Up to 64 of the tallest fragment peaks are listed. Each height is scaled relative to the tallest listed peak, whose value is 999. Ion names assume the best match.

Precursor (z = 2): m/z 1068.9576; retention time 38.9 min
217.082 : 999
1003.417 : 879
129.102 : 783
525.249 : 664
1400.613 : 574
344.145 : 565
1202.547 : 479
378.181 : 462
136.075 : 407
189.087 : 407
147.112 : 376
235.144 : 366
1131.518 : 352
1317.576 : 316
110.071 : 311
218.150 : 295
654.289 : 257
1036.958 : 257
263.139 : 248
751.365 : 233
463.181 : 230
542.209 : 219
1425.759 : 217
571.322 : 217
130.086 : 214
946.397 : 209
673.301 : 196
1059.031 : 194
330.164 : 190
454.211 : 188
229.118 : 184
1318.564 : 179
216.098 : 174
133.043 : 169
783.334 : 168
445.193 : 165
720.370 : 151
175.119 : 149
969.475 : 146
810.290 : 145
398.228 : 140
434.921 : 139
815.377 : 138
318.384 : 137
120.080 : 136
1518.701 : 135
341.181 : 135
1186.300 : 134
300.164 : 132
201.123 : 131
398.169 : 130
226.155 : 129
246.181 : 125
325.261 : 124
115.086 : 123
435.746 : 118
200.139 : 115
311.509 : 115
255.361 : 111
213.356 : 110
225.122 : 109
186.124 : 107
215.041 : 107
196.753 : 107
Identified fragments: 120.08 immonium F | 129.10 y1-H2O | 130.09 y1-NH3 | 133.04 immonium C(cam) | 136.08 immonium Y | 147.11 y1 | 186.12 internal KG | 189.09 a2 | 200.14 y2-H2O | 201.12 y2-NH3 | 217.08 b2 | 218.15 y2 | 229.12 internal LD | 330.16 b3 | 344.15 internal LDD | 378.18 y3 | 445.19 b4 | 525.25 y4 | 542.21 b5-H2O | 654.29 y5 | 673.30 b6 | 783.33 y6 | 946.40 y7 | 1003.42 y8 | 1036.96 parent-CH4SO^2 | 1131.52 y9 | 1202.55 y10 | 1317.58 y11 | 1400.61 y12-CH4SO
Best match: SELDDLM[+15.9949]DAKGYEEFC[+57.0215]AK
Assignment confidence: almost certain
Alternatives: -
Chemical formula: C90H137N21O35S2
Theoretical neutral mass: 2135.9027 Da
Error: -1.0 ppm
Explained intensity: 65%
Bond coverage: 15 of 17
Organism: Prevotella intermedia
Measured neutral mass: 2135.901 Da
Order not fixed by the main ion series: S1-E2, D5-L6

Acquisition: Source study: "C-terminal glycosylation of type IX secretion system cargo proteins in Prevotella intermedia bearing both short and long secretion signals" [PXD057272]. Organism: Prevotella intermedia ATCC 25611 = DSM 20706. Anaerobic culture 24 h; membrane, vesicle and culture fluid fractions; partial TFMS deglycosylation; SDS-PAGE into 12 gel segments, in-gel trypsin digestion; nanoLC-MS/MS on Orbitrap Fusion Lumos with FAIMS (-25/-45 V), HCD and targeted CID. Experimental condition: strain: ATCC 25611; medium: brain-heart infusion and tryptic soy broth with hemin, vitamin K and cysteine; time: 24 h growth. The enzyme used for digestion was trypsin. Instrument: Orbitrap Fusion Lumos.